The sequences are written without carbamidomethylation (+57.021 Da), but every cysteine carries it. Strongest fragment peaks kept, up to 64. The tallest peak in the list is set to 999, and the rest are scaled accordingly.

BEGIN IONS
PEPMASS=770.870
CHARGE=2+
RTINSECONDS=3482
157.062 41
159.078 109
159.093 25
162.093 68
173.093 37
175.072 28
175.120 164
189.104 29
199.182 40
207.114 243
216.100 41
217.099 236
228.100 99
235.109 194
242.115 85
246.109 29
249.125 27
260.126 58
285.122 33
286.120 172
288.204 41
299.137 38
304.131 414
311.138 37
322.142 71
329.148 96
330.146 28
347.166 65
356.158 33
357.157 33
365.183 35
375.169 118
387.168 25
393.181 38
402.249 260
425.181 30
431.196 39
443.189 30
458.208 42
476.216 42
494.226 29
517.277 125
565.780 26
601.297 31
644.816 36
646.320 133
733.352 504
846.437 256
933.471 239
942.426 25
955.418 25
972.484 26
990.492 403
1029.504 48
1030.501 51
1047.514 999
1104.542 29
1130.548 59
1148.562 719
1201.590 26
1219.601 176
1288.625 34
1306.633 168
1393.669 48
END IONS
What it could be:
- FSSATGGSLSEDNLR (confidence 99%)
Modified residues: none
Theoretical neutral mass: 1539.7165 Da
Matched intensity: 87%
Bond coverage: 14 of 14
Neutral mass: 1539.725 Da
Fragment ions: 157.062 is internal-SS-H2O | 159.078 is internal-SA | 173.093 is internal-AT | 175.072 is internal-SS | 175.120 is y1 | 207.114 is a2 | 216.100 is internal-TGG | 217.099 is b2-H2O | 228.100 is internal-SSA-H2O | 235.109 is b2 | 242.115 is internal-SAT-H2O | 246.109 is internal-SSA | 260.126 is internal-SAT | 288.204 is y2 | 304.131 is b3-H2O | 322.142 is b3 | 365.183 is a4 | 375.169 is b4-H2O | 393.181 is b4 | 402.249 is y3 | 476.216 is b5-H2O | 494.226 is b5 | 517.277 is y4 | 565.780 is y11-H2O^2 | 601.297 is y12-H2O^2 | 644.816 is y13-H2O^2 | 646.320 is y5 | 733.352 is y6 | 846.437 is y7 | 933.471 is y8 | 972.484 is y9-H2O | 990.492 is y9 | 1029.504 is y10-H2O | 1030.501 is y10-H2O isotope | 1047.514 is y10 | 1130.548 is y11-H2O | 1148.562 is y11 | 1201.590 is y12-H2O | 1219.601 is y12 | 1288.625 is y13-H2O | 1306.633 is y13 | 1393.669 is y14

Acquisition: The sample analysed here came from Bombyx mori. Sample details: material: whole animal; time: egg, freshly laid (white); stage: egg. The enzyme used for digestion was trypsin. Instrument: Orbitrap Exploris 480 (fragmentation by HCD).